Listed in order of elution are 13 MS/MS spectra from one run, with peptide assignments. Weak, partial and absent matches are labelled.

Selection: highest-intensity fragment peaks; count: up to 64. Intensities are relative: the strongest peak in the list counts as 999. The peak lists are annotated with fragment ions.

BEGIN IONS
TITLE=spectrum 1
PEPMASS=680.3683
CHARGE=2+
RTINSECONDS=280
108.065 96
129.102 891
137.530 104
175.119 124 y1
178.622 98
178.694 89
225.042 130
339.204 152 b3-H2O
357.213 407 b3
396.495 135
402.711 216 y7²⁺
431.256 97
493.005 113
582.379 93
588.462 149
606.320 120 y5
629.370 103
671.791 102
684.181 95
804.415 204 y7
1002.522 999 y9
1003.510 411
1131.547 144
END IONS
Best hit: KVEPTPTTTTQR selected as M+1 (prob. 90%)
Calculated mass: 1357.7201 Da; Bond coverage: 4 of 11; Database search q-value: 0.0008; Source protein: Uncharacterized transmembrane protein DDB_G0282483 (DDB_G0282483, Q54SG3); Residues: 222-233; Species: Dictyostelium discoideum; Residues the ladder does not order: K1-E3, P4-T5, P6-T7, T8-Q11

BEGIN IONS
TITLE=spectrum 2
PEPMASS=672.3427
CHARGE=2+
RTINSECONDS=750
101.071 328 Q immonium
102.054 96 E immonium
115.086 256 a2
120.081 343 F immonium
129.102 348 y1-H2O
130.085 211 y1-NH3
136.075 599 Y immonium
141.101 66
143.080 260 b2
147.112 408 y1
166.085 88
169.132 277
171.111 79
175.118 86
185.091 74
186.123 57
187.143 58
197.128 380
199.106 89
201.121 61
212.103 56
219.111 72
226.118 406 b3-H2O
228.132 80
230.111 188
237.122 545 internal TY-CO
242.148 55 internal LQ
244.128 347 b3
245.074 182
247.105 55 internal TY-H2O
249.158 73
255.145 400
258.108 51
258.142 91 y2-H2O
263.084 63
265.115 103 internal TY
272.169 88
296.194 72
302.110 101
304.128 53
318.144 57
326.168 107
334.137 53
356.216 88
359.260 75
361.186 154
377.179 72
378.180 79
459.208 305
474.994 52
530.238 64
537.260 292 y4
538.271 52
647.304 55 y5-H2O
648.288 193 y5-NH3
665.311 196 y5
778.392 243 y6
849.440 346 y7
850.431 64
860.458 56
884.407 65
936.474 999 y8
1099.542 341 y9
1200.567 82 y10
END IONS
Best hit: AATYSALQNFEK selected as M+1 (prob. 90%)
Calculated mass: 1341.6565 Da; Bond coverage: 8 of 11; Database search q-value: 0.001; Source protein: Small glutamine-rich tetratricopeptide repeat-containing protein (sgt, Q54VG4); Residues: 186-197; Species: Dictyostelium discoideum; Residues the ladder does not order: N9-E11

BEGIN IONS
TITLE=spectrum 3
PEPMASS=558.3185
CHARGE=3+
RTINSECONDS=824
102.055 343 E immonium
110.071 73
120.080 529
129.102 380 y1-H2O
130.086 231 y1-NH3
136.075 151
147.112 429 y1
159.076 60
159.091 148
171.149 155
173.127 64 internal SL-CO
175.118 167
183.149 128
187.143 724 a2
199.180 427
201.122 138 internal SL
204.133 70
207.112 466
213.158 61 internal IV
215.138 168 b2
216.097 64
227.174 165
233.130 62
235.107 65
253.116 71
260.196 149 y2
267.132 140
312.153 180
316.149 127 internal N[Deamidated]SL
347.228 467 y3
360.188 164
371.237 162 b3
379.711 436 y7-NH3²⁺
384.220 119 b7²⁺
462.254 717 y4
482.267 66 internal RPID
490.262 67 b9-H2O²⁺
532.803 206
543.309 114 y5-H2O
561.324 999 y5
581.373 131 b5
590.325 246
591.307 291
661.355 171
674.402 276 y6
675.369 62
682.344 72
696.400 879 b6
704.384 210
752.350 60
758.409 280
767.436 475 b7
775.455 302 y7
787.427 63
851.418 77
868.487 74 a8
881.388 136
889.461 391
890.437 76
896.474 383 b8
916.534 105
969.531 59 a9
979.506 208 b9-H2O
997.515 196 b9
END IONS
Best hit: TIRPIDAETIVN[Deamidated]SLK selected as M+2 (prob. 90%)
Calculated mass: 1669.9251 Da; Bond coverage: 12 of 14; Source protein: Pyruvate dehydrogenase E1 component subunit beta, mitochondrial (pdhB, Q86HX0); Residues: 266-280; Species: Dictyostelium discoideum; Residues the ladder does not order: T1-I2, P4-I5

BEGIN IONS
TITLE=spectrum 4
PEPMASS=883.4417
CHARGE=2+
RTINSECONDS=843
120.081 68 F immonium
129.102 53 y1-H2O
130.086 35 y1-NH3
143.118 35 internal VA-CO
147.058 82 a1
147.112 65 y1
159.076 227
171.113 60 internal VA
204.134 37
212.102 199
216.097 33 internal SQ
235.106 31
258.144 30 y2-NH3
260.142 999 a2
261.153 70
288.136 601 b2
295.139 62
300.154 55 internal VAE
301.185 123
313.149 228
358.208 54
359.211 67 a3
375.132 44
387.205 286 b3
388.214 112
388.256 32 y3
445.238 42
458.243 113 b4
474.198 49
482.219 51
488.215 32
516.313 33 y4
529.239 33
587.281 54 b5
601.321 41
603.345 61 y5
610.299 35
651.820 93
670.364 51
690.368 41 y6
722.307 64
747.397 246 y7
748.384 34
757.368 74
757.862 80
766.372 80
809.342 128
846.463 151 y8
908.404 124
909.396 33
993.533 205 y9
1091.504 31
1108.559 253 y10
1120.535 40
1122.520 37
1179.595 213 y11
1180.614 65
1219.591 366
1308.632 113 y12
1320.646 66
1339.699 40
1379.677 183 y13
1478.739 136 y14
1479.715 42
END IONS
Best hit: [Carbamyl]-MIVAEADFVGSSQLQK (prob. 80%) / anything else (prob. 20%)

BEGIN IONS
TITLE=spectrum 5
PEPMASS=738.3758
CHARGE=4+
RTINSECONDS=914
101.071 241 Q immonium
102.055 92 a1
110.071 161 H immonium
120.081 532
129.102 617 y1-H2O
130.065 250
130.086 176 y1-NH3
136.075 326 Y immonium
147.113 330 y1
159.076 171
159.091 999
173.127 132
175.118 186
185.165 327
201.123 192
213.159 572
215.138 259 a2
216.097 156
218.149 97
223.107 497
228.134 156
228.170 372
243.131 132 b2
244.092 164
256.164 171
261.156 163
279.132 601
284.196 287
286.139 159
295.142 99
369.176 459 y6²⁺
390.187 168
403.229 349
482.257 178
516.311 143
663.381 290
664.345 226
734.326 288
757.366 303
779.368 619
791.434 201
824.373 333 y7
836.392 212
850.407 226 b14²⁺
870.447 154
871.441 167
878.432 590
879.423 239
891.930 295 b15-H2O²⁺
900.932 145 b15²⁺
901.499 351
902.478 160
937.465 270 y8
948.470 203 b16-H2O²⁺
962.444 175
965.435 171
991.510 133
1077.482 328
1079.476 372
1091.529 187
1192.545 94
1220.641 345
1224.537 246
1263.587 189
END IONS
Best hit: EINKVETDQLTHQYTLVISPDNTYK selected as M+1 (prob. 90%)
Calculated mass: 2948.4767 Da; Bond coverage: 7 of 24; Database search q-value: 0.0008; Source protein: Calreticulin (crtA, Q23858); Residues: 159-183; Species: Dictyostelium discoideum; Residues the ladder does not order: E1-I2, N3-Y14, L16-V17, P20-Y24

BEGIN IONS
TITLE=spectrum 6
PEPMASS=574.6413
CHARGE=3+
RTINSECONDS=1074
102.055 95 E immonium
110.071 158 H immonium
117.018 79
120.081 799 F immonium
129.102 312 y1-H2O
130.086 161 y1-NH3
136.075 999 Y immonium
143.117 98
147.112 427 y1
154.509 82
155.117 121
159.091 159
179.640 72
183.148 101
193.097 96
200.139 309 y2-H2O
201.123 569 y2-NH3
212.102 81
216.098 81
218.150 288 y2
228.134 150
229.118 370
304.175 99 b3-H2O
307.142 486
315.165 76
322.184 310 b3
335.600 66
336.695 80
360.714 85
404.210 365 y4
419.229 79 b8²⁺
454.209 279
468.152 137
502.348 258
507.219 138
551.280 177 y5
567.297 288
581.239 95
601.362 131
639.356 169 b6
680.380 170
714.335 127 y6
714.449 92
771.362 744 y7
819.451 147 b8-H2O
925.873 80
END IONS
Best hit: ALHLFGPTLGYFGEAK selected as M+1 (prob. 99%)
Calculated mass: 1719.8984 Da; Bond coverage: 9 of 15; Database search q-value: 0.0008; Source protein: Aldehyde dehydrogenase (DDB_G0276305, Q551V0); Residues: 516-531; Species: Dictyostelium discoideum; Residues the ladder does not order: A1-H3, L4-G6, P7-T8, G13-E14

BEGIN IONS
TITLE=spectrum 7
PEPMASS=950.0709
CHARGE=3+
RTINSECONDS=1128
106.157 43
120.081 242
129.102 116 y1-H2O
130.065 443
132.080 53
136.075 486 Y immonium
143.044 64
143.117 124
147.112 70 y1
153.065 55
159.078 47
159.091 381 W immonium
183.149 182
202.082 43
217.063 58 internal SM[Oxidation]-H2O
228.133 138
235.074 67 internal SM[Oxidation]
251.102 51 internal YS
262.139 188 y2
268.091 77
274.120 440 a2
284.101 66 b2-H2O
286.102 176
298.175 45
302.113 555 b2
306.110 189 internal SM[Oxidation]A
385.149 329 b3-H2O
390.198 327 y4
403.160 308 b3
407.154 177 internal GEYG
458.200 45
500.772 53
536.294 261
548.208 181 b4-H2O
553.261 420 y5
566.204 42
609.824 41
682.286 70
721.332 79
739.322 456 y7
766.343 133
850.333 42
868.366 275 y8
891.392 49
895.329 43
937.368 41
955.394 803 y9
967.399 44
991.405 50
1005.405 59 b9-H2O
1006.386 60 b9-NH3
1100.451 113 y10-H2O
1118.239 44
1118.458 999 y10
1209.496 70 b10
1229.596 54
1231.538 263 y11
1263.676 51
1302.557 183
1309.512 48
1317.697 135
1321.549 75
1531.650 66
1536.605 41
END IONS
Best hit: DWTYGTNGQWTSM[Oxidation]AIYSEGEYGADK selected as M+2 (prob. 98%)
Calculated mass: 2845.1814 Da; Bond coverage: 12 of 24; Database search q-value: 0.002; Source protein: Probable malate dehydrogenase 2, mitochondrial (mdhB, Q54D04); Residues: 273-297; Species: Dictyostelium discoideum; Residues the ladder does not order: D1-W2, Y4-W10, T11-A14, G19-E20, G22-A23

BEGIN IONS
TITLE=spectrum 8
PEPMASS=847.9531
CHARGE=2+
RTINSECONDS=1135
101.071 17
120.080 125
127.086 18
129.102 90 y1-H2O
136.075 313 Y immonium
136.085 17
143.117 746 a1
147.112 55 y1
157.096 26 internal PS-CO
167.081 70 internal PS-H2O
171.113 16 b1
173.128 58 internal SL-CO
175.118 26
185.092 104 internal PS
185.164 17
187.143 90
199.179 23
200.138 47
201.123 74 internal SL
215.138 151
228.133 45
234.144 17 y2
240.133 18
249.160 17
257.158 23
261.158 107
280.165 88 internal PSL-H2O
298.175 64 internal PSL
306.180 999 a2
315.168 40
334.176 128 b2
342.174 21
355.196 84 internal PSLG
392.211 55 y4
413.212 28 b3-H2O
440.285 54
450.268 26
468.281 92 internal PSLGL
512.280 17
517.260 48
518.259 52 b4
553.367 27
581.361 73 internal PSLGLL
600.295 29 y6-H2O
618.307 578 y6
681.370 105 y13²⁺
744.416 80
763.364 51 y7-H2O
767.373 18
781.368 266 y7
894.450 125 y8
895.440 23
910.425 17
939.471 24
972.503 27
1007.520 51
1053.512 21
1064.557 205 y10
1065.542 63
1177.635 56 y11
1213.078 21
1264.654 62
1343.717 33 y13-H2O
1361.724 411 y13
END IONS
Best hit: [Carbamidomethyl]-LYPSLGLLYPEGTSK (prob. 85%) / anything else (prob. 15%)
Calculated mass: 1693.8927 Da; Precursor mass error: -0.6 ppm; Bond coverage: 10 of 14; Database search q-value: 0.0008; Source protein: V-type proton ATPase subunit d (vatD-1, P54641); Residues: 247-261; Species: Dictyostelium discoideum; Residues the ladder does not order: P3-S4, G6-L7, P10-E11, G12-T13

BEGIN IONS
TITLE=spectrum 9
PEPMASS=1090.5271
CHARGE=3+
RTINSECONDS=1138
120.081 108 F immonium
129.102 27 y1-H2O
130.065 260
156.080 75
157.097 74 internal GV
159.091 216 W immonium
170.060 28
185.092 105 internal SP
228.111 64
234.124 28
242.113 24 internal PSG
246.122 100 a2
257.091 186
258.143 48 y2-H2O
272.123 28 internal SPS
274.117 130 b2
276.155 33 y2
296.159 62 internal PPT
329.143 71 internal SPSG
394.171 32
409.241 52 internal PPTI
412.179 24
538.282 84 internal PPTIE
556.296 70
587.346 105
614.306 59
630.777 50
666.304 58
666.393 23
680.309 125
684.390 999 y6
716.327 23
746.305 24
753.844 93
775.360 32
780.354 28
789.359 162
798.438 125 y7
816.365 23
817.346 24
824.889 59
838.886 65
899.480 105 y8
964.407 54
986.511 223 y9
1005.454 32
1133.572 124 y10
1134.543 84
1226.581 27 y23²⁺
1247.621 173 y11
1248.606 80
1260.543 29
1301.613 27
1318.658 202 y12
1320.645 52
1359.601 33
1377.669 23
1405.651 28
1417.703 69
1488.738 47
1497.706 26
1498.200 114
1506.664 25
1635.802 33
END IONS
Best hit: WSPSGSTLAYSSHDGVFAVANFSTNPPTIEK selected as M+2 (prob. 90%)
Calculated mass: 3266.5520 Da; Bond coverage: 10 of 30; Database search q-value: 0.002; Source protein: Actin-related protein 2/3 complex subunit 1 (arcA, O96622); Residues: 210-240; Species: Dictyostelium discoideum; Residues the ladder does not order: W1-S2, P3-L8, A9-V19, P26-I29, E30-K31

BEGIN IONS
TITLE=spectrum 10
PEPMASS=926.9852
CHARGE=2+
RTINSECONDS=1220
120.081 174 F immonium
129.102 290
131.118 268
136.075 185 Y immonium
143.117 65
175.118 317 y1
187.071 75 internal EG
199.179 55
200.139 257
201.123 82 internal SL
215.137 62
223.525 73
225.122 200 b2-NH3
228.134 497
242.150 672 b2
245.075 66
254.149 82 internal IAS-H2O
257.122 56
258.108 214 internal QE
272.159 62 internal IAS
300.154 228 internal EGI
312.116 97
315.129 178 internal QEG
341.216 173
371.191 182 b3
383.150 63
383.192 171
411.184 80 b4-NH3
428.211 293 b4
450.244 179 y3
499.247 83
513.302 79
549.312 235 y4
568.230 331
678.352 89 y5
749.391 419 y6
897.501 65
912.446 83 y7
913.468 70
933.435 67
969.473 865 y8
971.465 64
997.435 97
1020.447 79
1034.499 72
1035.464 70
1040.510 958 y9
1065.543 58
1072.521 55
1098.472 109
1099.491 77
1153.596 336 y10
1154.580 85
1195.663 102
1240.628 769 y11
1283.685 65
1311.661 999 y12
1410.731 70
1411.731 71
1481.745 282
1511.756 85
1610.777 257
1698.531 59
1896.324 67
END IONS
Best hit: IQEGIASLAGYAEVFQR selected as M+1 (prob. 99%)
Calculated mass: 1850.9527 Da; Bond coverage: 14 of 16; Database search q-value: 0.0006; Source protein: Propionyl-CoA carboxylase beta chain, mitochondrial (pccB, Q8T131); Residues: 181-197; Species: Dictyostelium discoideum; Residues the ladder does not order: I1-Q2, F15-Q16

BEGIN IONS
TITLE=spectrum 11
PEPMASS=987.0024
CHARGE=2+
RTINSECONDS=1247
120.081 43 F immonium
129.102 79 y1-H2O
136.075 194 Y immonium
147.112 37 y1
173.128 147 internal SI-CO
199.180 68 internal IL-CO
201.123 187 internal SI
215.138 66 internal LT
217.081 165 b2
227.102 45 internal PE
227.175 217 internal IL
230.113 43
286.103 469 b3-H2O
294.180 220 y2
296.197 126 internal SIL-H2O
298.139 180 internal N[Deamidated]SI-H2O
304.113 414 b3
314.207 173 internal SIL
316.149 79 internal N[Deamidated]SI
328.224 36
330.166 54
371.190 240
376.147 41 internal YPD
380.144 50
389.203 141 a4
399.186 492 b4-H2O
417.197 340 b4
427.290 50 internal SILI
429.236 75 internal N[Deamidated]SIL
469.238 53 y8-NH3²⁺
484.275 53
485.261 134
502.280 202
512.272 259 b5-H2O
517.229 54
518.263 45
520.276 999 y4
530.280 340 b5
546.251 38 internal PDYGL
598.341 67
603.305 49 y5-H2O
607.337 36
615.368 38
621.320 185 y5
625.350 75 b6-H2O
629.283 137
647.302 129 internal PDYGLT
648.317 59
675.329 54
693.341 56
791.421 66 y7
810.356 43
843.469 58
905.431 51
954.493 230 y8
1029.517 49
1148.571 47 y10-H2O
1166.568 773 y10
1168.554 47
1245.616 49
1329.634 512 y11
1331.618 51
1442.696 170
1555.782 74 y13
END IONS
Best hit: TN[Deamidated]SILIYPDYGLTPEFK selected as M+1 (prob. 90%)
Calculated mass: 1970.9877 Da; Bond coverage: 12 of 16; Residues the ladder does not order: T1-N2, P8-D9, G11-L12, P14-E15

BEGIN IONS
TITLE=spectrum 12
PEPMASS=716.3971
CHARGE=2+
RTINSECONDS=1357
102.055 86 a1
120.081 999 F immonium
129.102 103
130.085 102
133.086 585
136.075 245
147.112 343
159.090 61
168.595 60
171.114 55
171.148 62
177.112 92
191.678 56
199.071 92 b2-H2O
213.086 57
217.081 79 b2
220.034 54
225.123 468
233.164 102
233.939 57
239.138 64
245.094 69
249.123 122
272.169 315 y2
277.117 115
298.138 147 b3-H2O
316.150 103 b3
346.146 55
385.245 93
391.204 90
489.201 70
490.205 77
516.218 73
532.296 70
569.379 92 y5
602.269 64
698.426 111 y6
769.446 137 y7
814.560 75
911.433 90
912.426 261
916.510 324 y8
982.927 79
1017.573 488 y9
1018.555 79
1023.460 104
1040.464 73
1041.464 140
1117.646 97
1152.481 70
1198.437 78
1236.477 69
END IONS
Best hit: ESVVTFAQ[Deamidated]ALLPR (prob. 98%)
Calculated mass: 1430.7769 Da; Precursor mass error: +1.9 ppm; Bond coverage: 8 of 12; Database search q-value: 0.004; Source protein: Asl1-like glycosyl hydrolase catalytic domain-containing protein (DDB_G0281609, Q54TQ9); Residues: 201-213; Species: Dictyostelium discoideum; Residues the ladder does not order: E1-S2, A9-L11, P12-R13

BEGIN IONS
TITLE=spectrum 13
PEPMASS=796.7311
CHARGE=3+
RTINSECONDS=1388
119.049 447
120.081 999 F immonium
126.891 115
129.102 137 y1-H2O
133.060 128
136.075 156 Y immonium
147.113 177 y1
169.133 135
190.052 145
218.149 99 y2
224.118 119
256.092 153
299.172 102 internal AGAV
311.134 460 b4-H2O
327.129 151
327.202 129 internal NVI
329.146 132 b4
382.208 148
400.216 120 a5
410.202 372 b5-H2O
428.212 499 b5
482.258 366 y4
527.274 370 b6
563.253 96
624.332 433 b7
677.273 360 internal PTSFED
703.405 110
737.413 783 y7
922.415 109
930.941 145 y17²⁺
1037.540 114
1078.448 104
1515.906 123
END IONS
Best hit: EAGAVVPTSFEDFSNVIAATYAK selected as M+1 (prob. 90%)
Calculated mass: 2386.1693 Da; Bond coverage: 8 of 22; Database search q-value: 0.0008; Source protein: Probable ATP-citrate synthase (acly, Q54YA0); Residues: 308-330; Species: Dictyostelium discoideum; Residues the ladder does not order: E1-A4, T8-V16, I17-A19, T20-Y21

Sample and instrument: The study covers Dictyostelium discoideum and Salmonella enterica subsp. enterica serovar Typhimurium str. 14028S. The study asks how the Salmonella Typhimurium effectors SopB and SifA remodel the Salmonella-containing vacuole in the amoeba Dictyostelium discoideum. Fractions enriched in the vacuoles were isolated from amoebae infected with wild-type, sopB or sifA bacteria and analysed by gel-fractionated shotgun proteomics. Sample details: fraction: gel slice 7. Digestion protease: trypsin. The mass spectrometer used was Q Exactive, with HCD as the fragmentation method.